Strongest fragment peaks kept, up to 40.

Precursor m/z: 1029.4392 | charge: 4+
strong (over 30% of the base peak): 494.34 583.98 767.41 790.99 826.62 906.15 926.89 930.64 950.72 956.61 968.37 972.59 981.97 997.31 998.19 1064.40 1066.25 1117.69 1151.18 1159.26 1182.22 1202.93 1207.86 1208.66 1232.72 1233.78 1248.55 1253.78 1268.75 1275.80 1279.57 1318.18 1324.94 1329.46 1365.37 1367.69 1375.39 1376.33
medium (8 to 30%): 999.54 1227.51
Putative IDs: {"KYSDASDC[Carbamidomethyl]HGEDSQAFC[Carbamidomethyl]EKFSGQLNSHGC[Carbamidomethyl]FYQQVK": "99%"}
Mods: carbamidomethylation on C8, carbamidomethylation on C17 and carbamidomethylation on C29
Formula: C174H252N50O61S3
Theoretical neutral mass: 4113.7316 Da
From protein: Alpha-2-macroglobulin (A2M, P01023)
Identified fragments: 494.34 [b4+], 583.98 [y9++], 767.41 [b7+], 790.99 [b14++], 826.62 [b15++], 972.59 [y7+], 1064.40 [b9+], 1159.26 [y19++], 1182.22 [b20++], 1232.72 [y20++], 1253.78 [y10+], 1318.18 [b23++], 1367.69 [y11+]

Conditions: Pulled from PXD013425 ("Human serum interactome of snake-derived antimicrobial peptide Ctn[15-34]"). The sample was taken from Homo sapiens. The study identifies human serum proteins that bind the snake-derived antimicrobial peptide Ctn[15-34], to understand its serum stability. Serum proteins were captured by affinity purification using a biotinylated Ahx-Ctn[15-34] bait, compared with control pull-downs, in triplicate. Peptides were produced with trypsin as the protease. For these measurements the instrument was LTQ Orbitrap Velos and fragmentation was done by CID. Expect fragment mass errors of up to 0.5 m/z.